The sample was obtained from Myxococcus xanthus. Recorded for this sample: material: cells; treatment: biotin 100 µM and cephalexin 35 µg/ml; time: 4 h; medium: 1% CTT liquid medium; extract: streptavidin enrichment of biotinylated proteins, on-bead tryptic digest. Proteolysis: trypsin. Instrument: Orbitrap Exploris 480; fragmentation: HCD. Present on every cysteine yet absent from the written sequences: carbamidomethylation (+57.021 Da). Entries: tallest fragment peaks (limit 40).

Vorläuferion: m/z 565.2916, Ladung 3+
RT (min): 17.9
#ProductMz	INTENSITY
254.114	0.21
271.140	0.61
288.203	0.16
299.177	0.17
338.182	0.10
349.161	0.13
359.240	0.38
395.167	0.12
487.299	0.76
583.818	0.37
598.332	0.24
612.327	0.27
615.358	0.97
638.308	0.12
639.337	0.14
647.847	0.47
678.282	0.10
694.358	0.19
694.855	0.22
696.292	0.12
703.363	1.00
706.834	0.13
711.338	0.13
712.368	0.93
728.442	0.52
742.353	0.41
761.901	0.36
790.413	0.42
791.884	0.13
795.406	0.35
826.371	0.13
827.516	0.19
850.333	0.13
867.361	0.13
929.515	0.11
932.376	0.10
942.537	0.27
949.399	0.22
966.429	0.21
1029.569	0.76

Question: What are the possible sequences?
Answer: NGVEAGHSDVLQQAIR
Posterior probability: 0.99

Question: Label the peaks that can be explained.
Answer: 703.363 y13-H2O²⁺ | 615.358 y5 | 712.368 y13²⁺ | 487.299 y4 | 1029.569 y9 | 271.140 b3 | 728.442 y6 | 647.847 y12²⁺ | 790.413 y15²⁺ | 359.240 y3 | 583.818 y10²⁺ | 761.901 y14²⁺ | 942.537 y8 | 612.327 y11²⁺ | 598.332 y5-NH3 | 949.399 b10-NH3 | 966.429 b10 | 254.114 b3-NH3 | 827.516 y7 | 288.203 y2 | 639.337 y12-NH3²⁺ | 850.333 b9-NH3 | 867.361 b9 | 395.167 int EAGH

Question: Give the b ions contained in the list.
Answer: b3, b9 and b10.

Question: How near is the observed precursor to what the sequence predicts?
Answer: By calculation the m/z is 565.2921, which means an error of -0.8 ppm.